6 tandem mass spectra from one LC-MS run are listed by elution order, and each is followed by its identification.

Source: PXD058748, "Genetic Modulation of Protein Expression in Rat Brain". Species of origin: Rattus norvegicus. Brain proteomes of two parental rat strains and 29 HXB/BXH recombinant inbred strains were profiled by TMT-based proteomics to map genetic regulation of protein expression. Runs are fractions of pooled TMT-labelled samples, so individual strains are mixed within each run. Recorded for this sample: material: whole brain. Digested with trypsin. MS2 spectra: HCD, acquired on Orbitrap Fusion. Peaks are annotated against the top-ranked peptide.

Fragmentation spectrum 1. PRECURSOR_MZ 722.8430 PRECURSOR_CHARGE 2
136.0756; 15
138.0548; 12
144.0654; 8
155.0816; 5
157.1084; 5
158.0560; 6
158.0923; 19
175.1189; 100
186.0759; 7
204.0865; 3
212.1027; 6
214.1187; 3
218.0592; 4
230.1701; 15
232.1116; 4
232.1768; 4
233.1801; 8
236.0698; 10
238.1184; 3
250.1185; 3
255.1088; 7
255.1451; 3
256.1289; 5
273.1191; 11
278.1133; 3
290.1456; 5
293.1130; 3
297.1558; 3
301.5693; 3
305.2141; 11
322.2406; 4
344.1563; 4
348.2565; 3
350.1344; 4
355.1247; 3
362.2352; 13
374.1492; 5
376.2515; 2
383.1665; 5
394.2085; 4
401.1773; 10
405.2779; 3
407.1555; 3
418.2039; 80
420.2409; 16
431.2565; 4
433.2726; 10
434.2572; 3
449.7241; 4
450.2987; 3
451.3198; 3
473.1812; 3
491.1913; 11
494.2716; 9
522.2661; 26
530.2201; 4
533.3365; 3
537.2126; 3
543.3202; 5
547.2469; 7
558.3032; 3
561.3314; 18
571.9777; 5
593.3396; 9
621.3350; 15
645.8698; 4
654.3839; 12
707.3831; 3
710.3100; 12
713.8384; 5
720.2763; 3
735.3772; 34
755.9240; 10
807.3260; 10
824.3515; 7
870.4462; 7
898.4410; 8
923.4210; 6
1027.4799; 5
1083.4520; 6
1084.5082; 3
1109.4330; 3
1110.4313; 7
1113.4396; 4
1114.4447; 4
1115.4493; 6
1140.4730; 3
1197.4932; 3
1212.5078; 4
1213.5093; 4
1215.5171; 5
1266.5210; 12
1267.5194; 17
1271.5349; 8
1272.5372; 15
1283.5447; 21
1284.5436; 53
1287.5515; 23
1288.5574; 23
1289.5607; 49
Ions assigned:
Y immonium: 136.0756
y1-H2O+: 157.1084
y1-NH3+: 158.0923
y1+: 175.1189
int. VN: 214.1187
int. NY-CO: 250.1185
y2-NH3+: 273.1191
int. NY: 278.1133
y2+: 290.1456
int. YE: 293.1130
intact tag: 305.2141
y3-NH3+: 344.1563
int. YEG: 350.1344
b1+: 362.2352
int. C(cam)VN: 374.1492
y4-NH3+: 401.1773
int. NYE: 407.1555
y4+: 418.2039
a2+: 494.2716
b2+: 522.2661
y5-NH3+: 530.2201
int. C(cam)VNY: 537.2126
y5+: 547.2469
a3+: 593.3396
b3+: 621.3350
a4+: 707.3831
y6+: 710.3100
precursor-H2O++: 713.8384
b4+: 735.3772
y7-NH3+: 807.3260
y7+: 824.3515
a5+: 870.4462
b5+: 898.4410
y8+: 923.4210
b6+: 1027.4799
y9+: 1083.4520
b7+: 1084.5082
Peptide call: (tmtpro)-GC(cam)VNYEGADR (confidence 99%)

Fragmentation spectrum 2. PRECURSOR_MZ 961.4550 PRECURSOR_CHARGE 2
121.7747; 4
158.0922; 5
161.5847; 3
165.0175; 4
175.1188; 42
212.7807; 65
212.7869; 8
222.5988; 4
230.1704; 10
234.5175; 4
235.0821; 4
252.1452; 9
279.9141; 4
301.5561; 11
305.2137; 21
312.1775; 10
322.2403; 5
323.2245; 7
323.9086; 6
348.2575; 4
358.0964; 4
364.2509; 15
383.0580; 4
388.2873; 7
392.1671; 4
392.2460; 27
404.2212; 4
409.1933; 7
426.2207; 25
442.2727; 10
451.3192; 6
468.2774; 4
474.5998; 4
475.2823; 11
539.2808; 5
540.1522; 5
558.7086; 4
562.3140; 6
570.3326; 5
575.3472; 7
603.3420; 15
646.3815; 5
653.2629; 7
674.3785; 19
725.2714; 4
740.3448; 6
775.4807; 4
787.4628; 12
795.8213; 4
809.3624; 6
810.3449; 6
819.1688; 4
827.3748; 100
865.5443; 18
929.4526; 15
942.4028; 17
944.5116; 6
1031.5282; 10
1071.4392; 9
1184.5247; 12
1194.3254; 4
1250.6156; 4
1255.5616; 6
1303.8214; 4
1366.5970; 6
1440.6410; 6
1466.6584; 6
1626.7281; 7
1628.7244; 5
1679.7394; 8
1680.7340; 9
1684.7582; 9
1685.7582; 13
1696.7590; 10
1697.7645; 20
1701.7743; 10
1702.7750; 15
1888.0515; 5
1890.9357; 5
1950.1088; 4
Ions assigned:
y1-NH3+: 158.0922
y1+: 175.1188
intact tag: 305.2137
y2+: 312.1775
a1+: 364.2509
b1+: 392.2460
y3-NH3+: 409.1933
y3+: 426.2207
b2-CH4SO+: 475.2823
b2+: 539.2808
b3-CH4SO+: 603.3420
b4-CH4SO+: 674.3785
y6+: 740.3448
b5-CH4SO+: 787.4628
y7-H2O+: 809.3624
y7-NH3+: 810.3449
y7+: 827.3748
precursor-CH4SO++: 929.4526
y8+: 942.4028
b7-CH4SO+: 1031.5282
y9+: 1071.4392
y10+: 1184.5247
y11+: 1255.5616
y12-NH3+: 1366.5970
y13-CH4SO+: 1466.6584
Peptide call: (tmtpro)-SM(ox)QAIEDSGQENHR (confidence 99%)

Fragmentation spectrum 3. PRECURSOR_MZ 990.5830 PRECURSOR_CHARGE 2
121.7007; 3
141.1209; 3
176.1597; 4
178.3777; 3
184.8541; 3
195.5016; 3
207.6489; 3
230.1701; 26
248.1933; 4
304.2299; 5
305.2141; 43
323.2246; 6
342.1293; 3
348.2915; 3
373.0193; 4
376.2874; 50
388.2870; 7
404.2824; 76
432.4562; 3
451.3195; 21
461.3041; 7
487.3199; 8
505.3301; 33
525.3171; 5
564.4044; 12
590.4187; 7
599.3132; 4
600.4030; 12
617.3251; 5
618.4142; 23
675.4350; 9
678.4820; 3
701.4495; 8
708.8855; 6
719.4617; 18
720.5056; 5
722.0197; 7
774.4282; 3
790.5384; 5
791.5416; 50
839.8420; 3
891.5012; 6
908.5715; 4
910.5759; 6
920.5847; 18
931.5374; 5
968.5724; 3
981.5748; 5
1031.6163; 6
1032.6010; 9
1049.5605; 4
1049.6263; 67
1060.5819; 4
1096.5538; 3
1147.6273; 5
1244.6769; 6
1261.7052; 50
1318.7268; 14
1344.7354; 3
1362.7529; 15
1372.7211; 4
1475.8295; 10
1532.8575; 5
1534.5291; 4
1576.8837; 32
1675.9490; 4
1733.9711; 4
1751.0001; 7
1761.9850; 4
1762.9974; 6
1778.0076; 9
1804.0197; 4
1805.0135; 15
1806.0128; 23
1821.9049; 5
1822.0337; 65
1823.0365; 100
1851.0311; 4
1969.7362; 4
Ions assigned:
intact tag: 305.2141
int. PDE: 342.1293
a1+: 376.2874
b1+: 404.2824
y1+: 451.3195
b2-H2O+: 487.3199
b2+: 505.3301
y6++: 525.3171
y2+: 564.4044
a3+: 590.4187
b3-H2O+: 600.4030
b3+: 618.4142
b4-H2O+: 701.4495
b10++: 708.8855
b4+: 719.4617
y3+: 720.5056
y4+: 791.5416
y5+: 920.5847
b6+: 931.5374
precursor-H2O++: 981.5748
y6-H2O+: 1031.6163
y6-NH3+: 1032.6010
y6+: 1049.6263
b7+: 1060.5819
y7-NH3+: 1147.6273
y8-NH3+: 1244.6769
y8+: 1261.7052
y9-H2O+: 1344.7354
y9+: 1362.7529
y10+: 1475.8295
y11+: 1576.8837
Peptide call: (tmtpro)-VTLTPDEEARLK(tmtpro) (confidence 99%)

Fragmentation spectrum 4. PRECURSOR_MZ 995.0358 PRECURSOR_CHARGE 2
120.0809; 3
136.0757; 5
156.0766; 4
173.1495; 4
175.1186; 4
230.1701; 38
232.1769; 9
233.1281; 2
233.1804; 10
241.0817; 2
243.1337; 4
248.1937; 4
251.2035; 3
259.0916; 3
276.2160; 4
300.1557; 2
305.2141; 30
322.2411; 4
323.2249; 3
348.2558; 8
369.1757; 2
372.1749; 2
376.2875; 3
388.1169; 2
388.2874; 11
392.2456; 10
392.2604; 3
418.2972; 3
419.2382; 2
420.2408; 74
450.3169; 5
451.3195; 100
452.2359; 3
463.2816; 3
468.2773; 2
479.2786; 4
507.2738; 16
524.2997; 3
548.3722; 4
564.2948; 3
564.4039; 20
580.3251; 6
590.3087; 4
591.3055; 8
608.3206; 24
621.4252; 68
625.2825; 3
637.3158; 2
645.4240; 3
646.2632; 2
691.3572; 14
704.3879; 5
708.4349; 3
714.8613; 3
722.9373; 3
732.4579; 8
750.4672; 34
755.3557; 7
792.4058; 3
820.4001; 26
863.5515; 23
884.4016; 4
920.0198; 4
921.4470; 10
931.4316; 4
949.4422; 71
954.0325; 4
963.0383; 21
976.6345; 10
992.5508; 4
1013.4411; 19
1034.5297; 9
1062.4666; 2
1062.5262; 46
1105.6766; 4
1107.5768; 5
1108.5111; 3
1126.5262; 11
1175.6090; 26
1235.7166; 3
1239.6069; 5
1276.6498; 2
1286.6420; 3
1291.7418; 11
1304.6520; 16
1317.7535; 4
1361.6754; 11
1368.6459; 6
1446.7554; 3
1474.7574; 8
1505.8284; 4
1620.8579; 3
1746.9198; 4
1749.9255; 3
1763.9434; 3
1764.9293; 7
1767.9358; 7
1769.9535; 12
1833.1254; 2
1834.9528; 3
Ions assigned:
int. EE-H2O: 241.0817
int. EI: 243.1337
int. EE: 259.0916
int. LEG: 300.1557
intact tag: 305.2141
int. EEI: 372.1749
a1+: 392.2456
b1+: 420.2408
y1+: 451.3195
a2+: 479.2786
b2+: 507.2738
y2+: 564.4039
a3+: 580.3251
b3-H2O+: 590.3087
b3+: 608.3206
y3+: 621.4252
b4-CH4SO+: 691.3572
y4-H2O+: 732.4579
y4+: 750.4672
b4+: 755.3557
b5-CH4SO+: 820.4001
y5+: 863.5515
b5+: 884.4016
b6-CH4SO+: 949.4422
precursor-CH4SO++: 963.0383
y6+: 976.6345
b6+: 1013.4411
b7-CH4SO+: 1062.5262
y7+: 1105.6766
b7-H2O+: 1108.5111
b7+: 1126.5262
b8-CH4SO+: 1175.6090
b8+: 1239.6069
b9-CH4SO+: 1304.6520
y9-CH4SO+: 1317.7535
b10-CH4SO+: 1361.6754
b9+: 1368.6459
b11-CH4SO+: 1474.7574
y11-CH4SO+: 1505.8284
Peptide call: (tmtpro)-DSTM(ox)EEILEGLK(tmtpro) (confidence 99%)

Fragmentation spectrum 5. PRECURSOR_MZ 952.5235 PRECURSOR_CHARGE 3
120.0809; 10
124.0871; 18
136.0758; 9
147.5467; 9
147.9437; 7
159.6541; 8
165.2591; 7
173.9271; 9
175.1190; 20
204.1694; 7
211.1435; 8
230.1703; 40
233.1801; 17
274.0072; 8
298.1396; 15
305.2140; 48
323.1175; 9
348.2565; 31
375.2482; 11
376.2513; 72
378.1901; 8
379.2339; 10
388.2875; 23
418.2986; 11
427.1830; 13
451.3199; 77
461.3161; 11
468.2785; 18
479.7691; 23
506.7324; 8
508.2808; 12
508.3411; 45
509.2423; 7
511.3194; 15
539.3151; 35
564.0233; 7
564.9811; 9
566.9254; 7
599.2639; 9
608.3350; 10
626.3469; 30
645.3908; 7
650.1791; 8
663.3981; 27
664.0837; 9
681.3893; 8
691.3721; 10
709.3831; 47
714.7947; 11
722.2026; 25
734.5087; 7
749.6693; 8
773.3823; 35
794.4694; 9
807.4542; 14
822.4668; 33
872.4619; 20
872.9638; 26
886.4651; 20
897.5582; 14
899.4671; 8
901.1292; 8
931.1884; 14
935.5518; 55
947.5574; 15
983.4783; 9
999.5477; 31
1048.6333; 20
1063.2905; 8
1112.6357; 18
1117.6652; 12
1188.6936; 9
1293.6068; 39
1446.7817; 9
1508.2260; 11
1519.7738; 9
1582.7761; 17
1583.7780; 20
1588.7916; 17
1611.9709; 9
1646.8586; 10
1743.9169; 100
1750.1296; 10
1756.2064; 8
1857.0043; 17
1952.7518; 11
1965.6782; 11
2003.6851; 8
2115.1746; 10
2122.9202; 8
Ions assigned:
Y immonium: 136.0758
int. PAE: 298.1396
intact tag: 305.2140
a1+: 348.2565
b1+: 376.2513
int. PAEE: 427.1830
y1+: 451.3199
a2+: 511.3194
b2+: 539.3151
b3-H2O+: 608.3350
b3+: 626.3469
y3-H2O+: 645.3908
y3+: 663.3981
b4-CH4SO+: 709.3831
b4+: 773.3823
b5-CH4SO+: 822.4668
y14++: 872.4619
y14++ M+1: 872.9638
b5+: 886.4651
precursor-CH4SO+++: 931.1884
b6-CH4SO+: 935.5518
y6+: 947.5574
b6+: 999.5477
b7-CH4SO+: 1048.6333
b7+: 1112.6357
y8+: 1117.6652
y9+: 1188.6936
y11+: 1446.7817
y13+: 1646.8586
y14+: 1743.9169
y15+: 1857.0043
Peptide call: (tmtpro)-AYSM(ox)ILLPAEEEAAVGARPDK(tmtpro) (confidence 99%)

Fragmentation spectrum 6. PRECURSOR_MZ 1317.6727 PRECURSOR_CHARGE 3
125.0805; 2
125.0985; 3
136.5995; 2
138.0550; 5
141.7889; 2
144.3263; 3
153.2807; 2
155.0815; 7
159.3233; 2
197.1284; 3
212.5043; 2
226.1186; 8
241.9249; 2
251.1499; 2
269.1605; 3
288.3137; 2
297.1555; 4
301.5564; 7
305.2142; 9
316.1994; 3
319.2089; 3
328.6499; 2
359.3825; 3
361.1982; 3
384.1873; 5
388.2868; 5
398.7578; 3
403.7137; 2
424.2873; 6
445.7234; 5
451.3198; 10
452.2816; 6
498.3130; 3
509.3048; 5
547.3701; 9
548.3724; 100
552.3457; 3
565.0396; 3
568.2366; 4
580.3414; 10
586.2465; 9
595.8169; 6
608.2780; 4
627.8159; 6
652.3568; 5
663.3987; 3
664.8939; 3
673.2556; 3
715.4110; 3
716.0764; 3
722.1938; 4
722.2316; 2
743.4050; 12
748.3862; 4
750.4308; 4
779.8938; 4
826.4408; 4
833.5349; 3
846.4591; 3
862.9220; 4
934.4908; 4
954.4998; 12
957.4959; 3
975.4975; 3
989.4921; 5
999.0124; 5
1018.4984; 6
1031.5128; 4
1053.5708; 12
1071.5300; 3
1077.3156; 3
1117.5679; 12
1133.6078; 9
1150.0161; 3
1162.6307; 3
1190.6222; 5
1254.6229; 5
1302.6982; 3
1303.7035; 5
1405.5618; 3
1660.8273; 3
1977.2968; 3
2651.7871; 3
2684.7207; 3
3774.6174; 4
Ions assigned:
int. GP: 155.0815
int. PV: 197.1284
int. APG: 226.1186
int. HI: 251.1499
int. APGA: 297.1555
intact tag: 305.2142
int. PGAAS: 384.1873
a1+: 424.2873
y1+: 451.3198
b1+: 452.2816
b2+: 509.3048
y2+: 548.3724
a3+: 552.3457
b3+: 580.3414
b8++: 627.8159
y3+: 663.3987
a4+: 715.4110
b4+: 743.4050
b10++: 748.3862
y4+: 750.4308
b5-CH4SO+: 826.4408
b12++: 862.9220
b6-CH4SO+: 954.4998
b15++: 989.4921
b6+: 1018.4984
b16-NH3++: 1031.5128
b7-CH4SO+: 1053.5708
b7+: 1117.5679
y9+: 1133.6078
b8-CH4SO+: 1190.6222
b8+: 1254.6229
b9-CH4SO+: 1303.7035
Peptide call: (tmtpro)-FGAYM(ox)QVHIQNDGPVTIELESPAPGAASSDPK(tmtpro) (confidence 90%)